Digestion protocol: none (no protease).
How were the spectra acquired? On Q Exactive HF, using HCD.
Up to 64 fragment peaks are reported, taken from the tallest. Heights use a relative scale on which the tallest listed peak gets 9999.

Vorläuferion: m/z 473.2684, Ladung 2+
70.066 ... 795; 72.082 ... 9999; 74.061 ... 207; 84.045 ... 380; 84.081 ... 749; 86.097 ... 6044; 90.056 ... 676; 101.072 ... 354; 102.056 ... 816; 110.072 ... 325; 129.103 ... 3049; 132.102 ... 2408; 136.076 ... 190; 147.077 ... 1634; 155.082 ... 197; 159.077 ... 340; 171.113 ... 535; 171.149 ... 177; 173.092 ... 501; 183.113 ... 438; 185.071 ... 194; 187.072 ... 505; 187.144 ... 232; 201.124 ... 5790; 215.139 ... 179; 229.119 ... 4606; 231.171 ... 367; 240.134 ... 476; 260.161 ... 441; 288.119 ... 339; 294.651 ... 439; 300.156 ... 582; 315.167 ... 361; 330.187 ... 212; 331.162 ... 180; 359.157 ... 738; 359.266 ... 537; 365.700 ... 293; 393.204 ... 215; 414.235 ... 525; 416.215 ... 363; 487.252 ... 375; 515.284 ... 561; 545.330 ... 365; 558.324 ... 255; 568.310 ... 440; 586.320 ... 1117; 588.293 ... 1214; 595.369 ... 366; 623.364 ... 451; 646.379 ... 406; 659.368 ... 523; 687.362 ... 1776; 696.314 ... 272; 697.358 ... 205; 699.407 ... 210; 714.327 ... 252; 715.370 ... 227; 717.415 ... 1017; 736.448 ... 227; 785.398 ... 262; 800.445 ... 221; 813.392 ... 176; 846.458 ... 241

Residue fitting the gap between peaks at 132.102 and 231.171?
Subtraction gives 99.069, which matches the residue mass of valine (V) (99.068).

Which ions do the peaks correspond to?
132.102,y1+
231.171,y2+
359.266,y3+
545.330,y5+
646.379,y6+
717.415,y7+
846.458,y8+
229.119,b2+
300.156,b3+
715.370,b7+
699.407,y7-H2O+
697.358,b7-H2O+
201.124,a2+
155.082,internal-AT-H2O
159.077,internal-TG
173.092,internal-AT
187.072,internal-GE
288.119,internal-TGE
315.167,internal-GEK
359.157,internal-EATG
414.235,internal-GEKV
416.215,internal-TGEK
72.082,immonium V
74.061,immonium T
84.045,immonium E-H2O
84.081,immonium K-NH3
86.097,immonium L/I
102.056,immonium E

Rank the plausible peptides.
VEATGEKVL, near certain, 99%